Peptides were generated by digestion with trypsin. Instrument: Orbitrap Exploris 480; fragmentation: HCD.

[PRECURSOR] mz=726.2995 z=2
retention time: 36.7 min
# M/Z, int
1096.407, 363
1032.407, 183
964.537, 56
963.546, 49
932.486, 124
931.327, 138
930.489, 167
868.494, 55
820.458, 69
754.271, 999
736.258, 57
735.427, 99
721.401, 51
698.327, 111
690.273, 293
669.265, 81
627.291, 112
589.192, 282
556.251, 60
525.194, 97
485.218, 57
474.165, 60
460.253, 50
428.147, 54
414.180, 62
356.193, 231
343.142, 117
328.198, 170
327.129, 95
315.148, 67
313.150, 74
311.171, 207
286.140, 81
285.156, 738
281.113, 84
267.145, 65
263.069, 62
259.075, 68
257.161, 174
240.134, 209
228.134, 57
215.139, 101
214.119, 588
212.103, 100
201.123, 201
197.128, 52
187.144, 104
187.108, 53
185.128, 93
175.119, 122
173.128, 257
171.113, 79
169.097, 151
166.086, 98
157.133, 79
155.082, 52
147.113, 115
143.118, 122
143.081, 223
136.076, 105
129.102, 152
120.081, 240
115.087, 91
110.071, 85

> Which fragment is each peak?
m/z 166.086: y1 +F
m/z 281.113: y2 +D
m/z 428.147: y3 +M[Oxidation]
m/z 754.271: y7
m/z 1096.407: y11
m/z 143.081: b2 +AA
m/z 214.119: b3 +A
m/z 285.156: b4 +A
m/z 356.193: b5 +A
m/z 698.327: b9
m/z 690.273: y7-CH4SO
m/z 736.258: y7-H2O
m/z 1032.407: y11-CH4SO
m/z 267.145: b4-H2O
m/z 115.087: a2
m/z 257.161: a4
m/z 328.198: a5
m/z 155.082: PG internal
m/z 169.097: AP internal
m/z 212.103: PGG internal
m/z 240.134: AAP internal
m/z 263.069: DM[Oxidation] internal
m/z 311.171: AAAP internal
m/z 327.129: PGGD internal
m/z 343.142: PGGM internal
m/z 474.165: PGGDM[Oxidation] internal
m/z 589.192: PGGDM[Oxidation]D internal
m/z 120.081: imm F

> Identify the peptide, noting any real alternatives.
AAAAAPGGMPGGDM[Oxidation]DF
Assignment confidence: very strong
Next best: -

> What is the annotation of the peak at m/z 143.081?
m/z 143.081 corresponds to b2, i.e. the first 2 residues (AA), charge 1+.